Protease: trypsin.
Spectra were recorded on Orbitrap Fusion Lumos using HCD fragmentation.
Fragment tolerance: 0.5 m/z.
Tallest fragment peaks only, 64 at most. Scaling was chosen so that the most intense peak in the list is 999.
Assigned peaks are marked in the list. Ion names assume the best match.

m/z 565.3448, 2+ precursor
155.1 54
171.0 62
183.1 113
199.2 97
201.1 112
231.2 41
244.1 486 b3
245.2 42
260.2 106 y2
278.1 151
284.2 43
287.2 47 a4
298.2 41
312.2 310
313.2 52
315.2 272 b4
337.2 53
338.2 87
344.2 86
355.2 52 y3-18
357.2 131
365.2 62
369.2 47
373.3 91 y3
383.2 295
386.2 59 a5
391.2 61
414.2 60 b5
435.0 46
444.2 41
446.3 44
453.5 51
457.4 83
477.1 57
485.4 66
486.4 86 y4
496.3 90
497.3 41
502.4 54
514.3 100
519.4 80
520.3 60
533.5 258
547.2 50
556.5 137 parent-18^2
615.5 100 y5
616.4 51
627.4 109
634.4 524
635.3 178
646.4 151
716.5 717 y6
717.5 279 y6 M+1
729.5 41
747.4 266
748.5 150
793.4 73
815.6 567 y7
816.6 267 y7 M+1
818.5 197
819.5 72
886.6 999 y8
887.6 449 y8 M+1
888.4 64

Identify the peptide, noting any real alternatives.
SGVAVTELLLK (confidence 0.99)

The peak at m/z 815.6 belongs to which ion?
m/z 815.6 is y7: the last 7 residues (VTELLLK), charge 1+.

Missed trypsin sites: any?
None were missed.

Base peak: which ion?
Peak at m/z 886.6, assigned y8: the last 8 residues (AVTELLLK), charge 1+.